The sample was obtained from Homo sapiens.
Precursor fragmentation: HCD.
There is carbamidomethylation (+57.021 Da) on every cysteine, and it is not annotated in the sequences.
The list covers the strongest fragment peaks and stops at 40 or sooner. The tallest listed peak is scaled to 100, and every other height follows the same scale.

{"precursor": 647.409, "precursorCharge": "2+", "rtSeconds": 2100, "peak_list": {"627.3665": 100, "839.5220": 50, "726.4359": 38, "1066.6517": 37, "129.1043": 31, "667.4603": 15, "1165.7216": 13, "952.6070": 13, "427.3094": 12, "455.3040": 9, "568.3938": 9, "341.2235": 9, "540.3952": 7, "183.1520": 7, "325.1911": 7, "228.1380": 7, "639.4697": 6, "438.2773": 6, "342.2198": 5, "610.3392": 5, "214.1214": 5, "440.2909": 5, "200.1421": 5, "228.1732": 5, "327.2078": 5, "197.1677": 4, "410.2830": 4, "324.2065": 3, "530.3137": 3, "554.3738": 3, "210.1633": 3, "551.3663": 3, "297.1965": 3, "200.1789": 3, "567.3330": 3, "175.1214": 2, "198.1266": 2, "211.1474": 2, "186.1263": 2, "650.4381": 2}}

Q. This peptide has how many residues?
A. Length: 13 residues.

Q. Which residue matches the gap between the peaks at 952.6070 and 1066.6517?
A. The peaks are 114.0447 apart, matching asparagine (N) with residue mass 114.0429.

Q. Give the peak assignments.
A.
- 175.1214: y1 +R
- 530.3137: y6
- 627.3665: y7 +P
- 726.4359: y8 +V
- 839.5220: y9 +L
- 952.6070: y10 +I
- 1066.6517: y11 +N
- 1165.7216: y12 +V
- 228.1732: b2 +KV
- 342.2198: b3 +N
- 455.3040: b4 +I
- 568.3938: b5 +L
- 667.4603: b6 +V
- 610.3392: y7-NH3
- 210.1633: b2-H2O
- 211.1474: b2-NH3
- 324.2065: b3-H2O
- 325.1911: b3-NH3
- 438.2773: b4-NH3
- 551.3663: b5-NH3
- 650.4381: b6-NH3
- 200.1789: a2
- 427.3094: a4
- 540.3952: a5
- 186.1263: internal VN-CO
- 200.1421: internal NI-CO
- 214.1214: internal VN
- 228.1380: internal NI
- 327.2078: internal VNI
- 341.2235: internal NIL
- 440.2909: internal VNIL

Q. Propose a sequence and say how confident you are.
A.
1) KVNILVPGAGLGR - 99%